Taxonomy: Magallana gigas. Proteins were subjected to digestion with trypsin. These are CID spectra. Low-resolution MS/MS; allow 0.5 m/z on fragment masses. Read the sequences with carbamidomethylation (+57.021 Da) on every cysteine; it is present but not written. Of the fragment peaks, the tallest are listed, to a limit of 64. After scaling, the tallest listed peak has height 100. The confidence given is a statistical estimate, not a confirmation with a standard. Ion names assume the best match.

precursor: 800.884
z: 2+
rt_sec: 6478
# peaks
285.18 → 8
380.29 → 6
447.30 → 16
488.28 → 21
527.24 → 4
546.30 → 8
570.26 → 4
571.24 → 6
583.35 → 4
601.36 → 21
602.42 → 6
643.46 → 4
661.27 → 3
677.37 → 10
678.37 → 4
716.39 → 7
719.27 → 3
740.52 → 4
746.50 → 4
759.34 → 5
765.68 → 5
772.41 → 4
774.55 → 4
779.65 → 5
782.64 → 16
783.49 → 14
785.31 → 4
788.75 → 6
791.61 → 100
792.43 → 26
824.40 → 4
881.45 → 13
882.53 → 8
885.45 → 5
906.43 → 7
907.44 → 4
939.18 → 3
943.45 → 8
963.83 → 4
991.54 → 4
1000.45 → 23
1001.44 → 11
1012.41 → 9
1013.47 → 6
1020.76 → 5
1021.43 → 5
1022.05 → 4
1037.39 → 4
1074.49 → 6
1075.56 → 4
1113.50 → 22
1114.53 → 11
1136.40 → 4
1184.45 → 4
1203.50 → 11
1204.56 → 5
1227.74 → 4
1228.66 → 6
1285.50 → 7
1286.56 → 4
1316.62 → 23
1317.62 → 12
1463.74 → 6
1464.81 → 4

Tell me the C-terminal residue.
K, lysine.

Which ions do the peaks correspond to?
{"parent-H2O^2": 791.61, "y11": 1316.62, "b8": 1000.45, "b9": 1113.50, "y4": 488.28, "y5": 601.36, "y11 iso1": 1317.62, "b9 iso1": 1114.53, "b8 iso1": 1001.44, "y10": 1203.50, "y8": 943.45, "b2": 285.18, "y6": 716.39, "y9": 1074.49, "b3-H2O": 380.29, "y12": 1463.74, "b7": 885.45, "y10 iso1": 1204.56, "y5-H2O": 583.35, "y9 iso1": 1075.56, "b6": 772.41, "y12 iso1": 1464.81, "b4": 527.24}

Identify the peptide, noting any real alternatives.
HFLEMNIDLPEDK (almost certain)

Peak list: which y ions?
y4, y5, y6, y8, y9, y10, y11 and y12.